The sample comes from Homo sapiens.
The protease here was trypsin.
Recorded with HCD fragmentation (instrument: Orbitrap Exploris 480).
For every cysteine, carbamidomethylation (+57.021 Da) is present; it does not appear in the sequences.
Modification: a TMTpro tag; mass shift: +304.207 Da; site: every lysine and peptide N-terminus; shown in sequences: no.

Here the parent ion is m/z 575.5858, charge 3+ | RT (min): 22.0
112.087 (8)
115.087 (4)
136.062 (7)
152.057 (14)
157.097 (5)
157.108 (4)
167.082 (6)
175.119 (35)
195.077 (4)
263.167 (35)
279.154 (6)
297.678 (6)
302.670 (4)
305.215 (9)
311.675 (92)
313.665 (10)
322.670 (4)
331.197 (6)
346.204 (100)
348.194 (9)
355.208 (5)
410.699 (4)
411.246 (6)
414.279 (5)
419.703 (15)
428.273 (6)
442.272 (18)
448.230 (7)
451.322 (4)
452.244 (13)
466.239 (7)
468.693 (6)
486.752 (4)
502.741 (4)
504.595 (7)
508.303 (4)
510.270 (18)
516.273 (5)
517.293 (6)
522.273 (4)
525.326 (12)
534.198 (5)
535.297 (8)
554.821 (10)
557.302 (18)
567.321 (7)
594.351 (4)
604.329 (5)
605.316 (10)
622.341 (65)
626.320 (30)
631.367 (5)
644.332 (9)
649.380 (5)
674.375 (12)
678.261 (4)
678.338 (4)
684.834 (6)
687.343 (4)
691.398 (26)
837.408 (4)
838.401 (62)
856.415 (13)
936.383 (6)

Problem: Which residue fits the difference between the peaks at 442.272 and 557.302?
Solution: The difference is 115.030, which corresponds to aspartate (D), residue mass 115.027.

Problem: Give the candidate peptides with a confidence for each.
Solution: HDS(ph)PDPS(ph)PPRR
Probability: 99%
Close rivals: none found

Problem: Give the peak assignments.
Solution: {"immonium R-NH3": 112.09, "y1-H2O": 157.11, "y1": 175.12, "y4++": 263.17, "b2++": 279.15, "y5-H3PO4++": 297.68, "intact tag": 305.22, "b3-H3PO4++": 313.67, "y6-H3PO4++": 346.20, "y3-NH3": 411.25, "a1": 414.28, "b5-H3PO4++": 419.70, "y3": 428.27, "b1": 442.27, "y8-H3PO4++": 452.24, "b5++": 468.69, "y4-NH3": 508.30, "y4": 525.33, "b2": 557.30, "y5-H3PO4": 594.35, "b3-H3PO4": 626.32, "y6-H3PO4": 691.40, "b5-H3PO4": 838.40, "b5": 936.38}